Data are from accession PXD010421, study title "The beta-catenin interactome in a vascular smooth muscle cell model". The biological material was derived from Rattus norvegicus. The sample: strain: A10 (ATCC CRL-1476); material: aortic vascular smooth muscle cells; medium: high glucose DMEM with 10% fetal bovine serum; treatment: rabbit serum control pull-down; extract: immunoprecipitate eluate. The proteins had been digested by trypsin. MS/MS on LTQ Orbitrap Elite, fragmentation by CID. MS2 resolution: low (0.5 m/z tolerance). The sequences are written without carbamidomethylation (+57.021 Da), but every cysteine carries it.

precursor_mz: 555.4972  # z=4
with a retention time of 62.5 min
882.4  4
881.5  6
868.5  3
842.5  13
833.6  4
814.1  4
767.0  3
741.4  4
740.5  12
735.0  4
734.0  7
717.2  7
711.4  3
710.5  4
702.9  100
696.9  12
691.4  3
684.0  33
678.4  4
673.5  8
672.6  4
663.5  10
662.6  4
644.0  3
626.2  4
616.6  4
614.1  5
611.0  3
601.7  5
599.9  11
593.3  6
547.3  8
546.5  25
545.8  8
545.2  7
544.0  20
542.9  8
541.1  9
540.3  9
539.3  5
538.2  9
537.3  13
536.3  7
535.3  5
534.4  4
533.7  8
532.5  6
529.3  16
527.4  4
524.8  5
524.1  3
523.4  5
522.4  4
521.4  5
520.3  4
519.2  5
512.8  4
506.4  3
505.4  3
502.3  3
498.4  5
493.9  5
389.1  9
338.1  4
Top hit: IGGDAATTVNNNTPDFGFGGQK with a calcium ion in place of two protons (+37.947 Da) (unlocalised)
Estimated probability: 40%
Peak annotations:
* 389.1 = y4
* 536.3 = y5
* 546.5 = y10++
* 593.3 = y6
* 740.5 = y7 or b15++
* 842.5 = b17++